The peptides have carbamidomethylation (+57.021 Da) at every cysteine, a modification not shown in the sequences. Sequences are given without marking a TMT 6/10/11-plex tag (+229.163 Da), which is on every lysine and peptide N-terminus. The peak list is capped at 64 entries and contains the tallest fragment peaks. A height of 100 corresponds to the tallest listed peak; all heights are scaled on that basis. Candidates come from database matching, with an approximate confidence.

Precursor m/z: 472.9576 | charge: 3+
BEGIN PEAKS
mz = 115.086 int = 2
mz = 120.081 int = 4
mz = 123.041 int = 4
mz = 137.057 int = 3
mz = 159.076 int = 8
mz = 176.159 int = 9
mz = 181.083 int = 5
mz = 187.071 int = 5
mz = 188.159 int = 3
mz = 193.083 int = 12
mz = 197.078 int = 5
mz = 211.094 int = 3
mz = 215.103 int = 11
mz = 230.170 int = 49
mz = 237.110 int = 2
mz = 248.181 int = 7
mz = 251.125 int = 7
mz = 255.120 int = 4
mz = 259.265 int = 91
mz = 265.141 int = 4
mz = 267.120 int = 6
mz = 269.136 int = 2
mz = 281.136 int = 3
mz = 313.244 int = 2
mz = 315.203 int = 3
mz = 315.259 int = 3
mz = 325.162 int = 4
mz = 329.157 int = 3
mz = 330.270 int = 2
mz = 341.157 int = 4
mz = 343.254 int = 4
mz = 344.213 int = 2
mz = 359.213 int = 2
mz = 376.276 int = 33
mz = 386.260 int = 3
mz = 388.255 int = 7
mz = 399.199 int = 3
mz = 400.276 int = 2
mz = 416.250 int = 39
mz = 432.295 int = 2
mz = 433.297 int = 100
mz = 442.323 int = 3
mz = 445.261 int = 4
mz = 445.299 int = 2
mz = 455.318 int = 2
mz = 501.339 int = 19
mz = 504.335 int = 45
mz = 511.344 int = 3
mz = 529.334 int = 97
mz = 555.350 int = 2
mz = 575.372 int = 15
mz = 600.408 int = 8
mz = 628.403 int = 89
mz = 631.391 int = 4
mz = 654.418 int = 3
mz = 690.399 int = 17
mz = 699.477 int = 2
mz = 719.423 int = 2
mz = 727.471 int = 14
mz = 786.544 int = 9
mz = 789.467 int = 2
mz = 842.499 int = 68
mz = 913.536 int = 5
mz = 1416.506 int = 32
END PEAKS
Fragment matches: 376.28 [y1], 433.30 [y2], 504.34 [y3], 575.37 [y4], 690.40 [y5], 789.47 [y6], 416.25 [b1], 529.33 [b2], 628.40 [b3], 727.47 [b4], 842.50 [b5], 913.54 [b6], 388.26 [a1], 501.34 [a2], 600.41 [a3], 699.48 [a4], 159.08 [int. DA-28], 187.07 [int. DA], 215.10 [int. VD], 230.17 [tag ion]
Proposed sequence: WLVVDAAGK [high, 99%]
Elemental formula: C61[13C]8H111N13[15N]2O16; Calculated monoisotopic mass: 1415.8542 Da; Error: -2.3 ppm; Bond coverage: 8 of 8; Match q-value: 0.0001; Source protein: Large ribosomal subunit protein uL13 (rplM, P70974); Order not fixed by the main ion series: none

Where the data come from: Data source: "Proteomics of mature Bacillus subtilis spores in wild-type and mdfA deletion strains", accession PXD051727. The material is from Bacillus subtilis PY79. Recorded for this sample: strain: PY79; material: mature spores; extract: high pH reversed-phase peptide fraction; fraction: 6. Cleaved with trypsin. Mass spectrometer: Orbitrap Fusion.